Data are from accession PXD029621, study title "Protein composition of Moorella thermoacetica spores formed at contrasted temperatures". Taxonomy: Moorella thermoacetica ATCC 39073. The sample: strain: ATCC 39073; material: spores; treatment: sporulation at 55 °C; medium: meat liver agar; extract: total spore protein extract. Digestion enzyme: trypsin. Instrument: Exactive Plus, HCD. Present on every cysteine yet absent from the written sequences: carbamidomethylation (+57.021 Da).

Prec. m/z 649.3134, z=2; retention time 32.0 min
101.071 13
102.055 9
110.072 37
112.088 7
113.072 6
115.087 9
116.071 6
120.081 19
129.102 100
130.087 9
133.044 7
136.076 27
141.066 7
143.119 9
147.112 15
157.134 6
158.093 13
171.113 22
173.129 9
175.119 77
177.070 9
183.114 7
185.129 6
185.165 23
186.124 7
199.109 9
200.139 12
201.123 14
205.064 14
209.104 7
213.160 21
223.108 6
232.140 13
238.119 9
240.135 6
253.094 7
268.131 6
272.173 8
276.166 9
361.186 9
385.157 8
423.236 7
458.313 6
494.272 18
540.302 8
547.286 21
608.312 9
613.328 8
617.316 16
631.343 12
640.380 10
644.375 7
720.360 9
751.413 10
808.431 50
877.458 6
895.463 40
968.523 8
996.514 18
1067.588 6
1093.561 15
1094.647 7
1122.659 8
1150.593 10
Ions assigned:
175.119 y1 +R
276.166 y2 +T
423.236 y3 +F
494.272 y4 +A
751.413 y7 +TGV
808.431 y8 +G
895.463 y9 +S
996.514 y10 +T
1093.561 y11 +P
547.286 y11^2
1150.593 y12 +G
205.064 b2 +M[Oxidation]G
158.093 y1-NH3
877.458 y9-H2O
141.066 b2-CH4SO
238.119 b3-CH4SO
385.157 b4-H2O
177.070 a2
617.316 p-CH4SO^2
112.088 imm R-NH3
120.081 imm F
ID: M[Oxidation]GPTSGTGVAFTR, probability 99%
Elemental formula: C54H88N16O19S; Calculated monoisotopic mass: 1296.6132 Da; Precursor mass error: -0.8 ppm; Share of listed intensity explained: 41%; Backbone bonds with an ion: 10 of 12; Measured neutral mass: 1296.612 Da; Specificity: one end was not made by the enzyme; Residues the ladder does not order: T7-V9